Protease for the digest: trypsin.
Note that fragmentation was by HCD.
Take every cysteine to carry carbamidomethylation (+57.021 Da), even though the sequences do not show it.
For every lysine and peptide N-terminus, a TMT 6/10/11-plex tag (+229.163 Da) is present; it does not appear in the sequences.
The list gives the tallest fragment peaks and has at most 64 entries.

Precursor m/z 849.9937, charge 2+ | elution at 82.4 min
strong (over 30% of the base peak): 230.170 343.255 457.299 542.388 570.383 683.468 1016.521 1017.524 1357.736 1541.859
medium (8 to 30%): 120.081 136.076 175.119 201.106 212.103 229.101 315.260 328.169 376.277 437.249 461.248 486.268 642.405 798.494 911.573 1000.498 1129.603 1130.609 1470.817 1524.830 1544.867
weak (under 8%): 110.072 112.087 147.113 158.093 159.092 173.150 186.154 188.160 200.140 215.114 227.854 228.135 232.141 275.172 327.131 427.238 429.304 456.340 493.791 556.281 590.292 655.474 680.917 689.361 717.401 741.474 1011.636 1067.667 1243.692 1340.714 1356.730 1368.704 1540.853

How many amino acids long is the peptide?
A total of 13 residues.

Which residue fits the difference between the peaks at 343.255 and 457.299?
It works out to 114.044, which fits asparagine (N) (residue mass 114.043).

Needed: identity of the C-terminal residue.
Arginine, written R.

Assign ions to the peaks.
175.119 = y1 +R, 232.141 = y2 +G, 461.248 = y4 +QT, 590.292 = y5 +E, 689.361 = y6 +V, 1016.521 = y9 +PMV, 1129.603 = y10 +I, 1356.730 = y12 +NL, 343.255 = b1 +I, 457.299 = b2 +N, 570.383 = b3 +L, 683.468 = b4 +I, 158.093 = y1-NH3, 215.114 = y2-NH3, 315.260 = a1, 429.304 = a2, 542.388 = a3, 655.474 = a4, 328.169 = int. PMV, 427.238 = int. PMVV, 556.281 = int. PMVVE, 112.087 = immonium R-NH3, 230.170 = intact tag

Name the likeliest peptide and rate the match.
INLIPMVVEQTGR
Confidence: firm

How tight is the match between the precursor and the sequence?
The m/z should be 849.9923 in theory, so the error is +1.6 ppm.

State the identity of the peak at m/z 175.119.
m/z 175.119 represents y1, namely the last residue (R), charge 1+.

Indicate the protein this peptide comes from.
ATP-dependent Clp protease proteolytic subunit (CG5045, A0AN48), residues 27 to 39 (not unique: other genes encoding it, 1).

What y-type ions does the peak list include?
y1, y2, y4, y5, y6, y9, y10 and y12.